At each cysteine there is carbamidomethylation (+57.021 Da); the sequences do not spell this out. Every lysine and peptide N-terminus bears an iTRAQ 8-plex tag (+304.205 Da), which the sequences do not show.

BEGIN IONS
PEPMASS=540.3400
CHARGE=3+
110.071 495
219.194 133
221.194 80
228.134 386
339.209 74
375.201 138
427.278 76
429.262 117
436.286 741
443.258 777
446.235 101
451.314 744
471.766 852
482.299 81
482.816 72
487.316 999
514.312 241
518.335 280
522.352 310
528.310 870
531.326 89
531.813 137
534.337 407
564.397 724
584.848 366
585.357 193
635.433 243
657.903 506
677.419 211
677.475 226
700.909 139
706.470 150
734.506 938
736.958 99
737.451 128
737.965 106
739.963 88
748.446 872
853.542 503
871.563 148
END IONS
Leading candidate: SATLAHGLLK
How sure: 99%
Other contenders: n/a
Calculated monoisotopic mass: 1618.0027 Da | Error: -2.8 ppm | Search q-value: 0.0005 | Neutral mass: 1617.998 Da
Assigned peaks:
mz,ion
451.314,y1
564.397,y2
677.475,y3
734.506,y4
871.563,y5
436.286,y5(2+)
677.419,b4
748.446,b5
443.258,b6(2+)
471.766,b7(2+)
528.310,b8(2+)
584.848,b9(2+)
534.337,precursor-H2O(3+)
110.071,imm. H

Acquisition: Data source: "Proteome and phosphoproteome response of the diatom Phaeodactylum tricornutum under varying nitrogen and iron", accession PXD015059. The sample material stems from Phaeodactylum tricornutum. The sample: material: cells. Peptides were produced with trypsin as the protease. The instrument was LTQ Orbitrap Velos.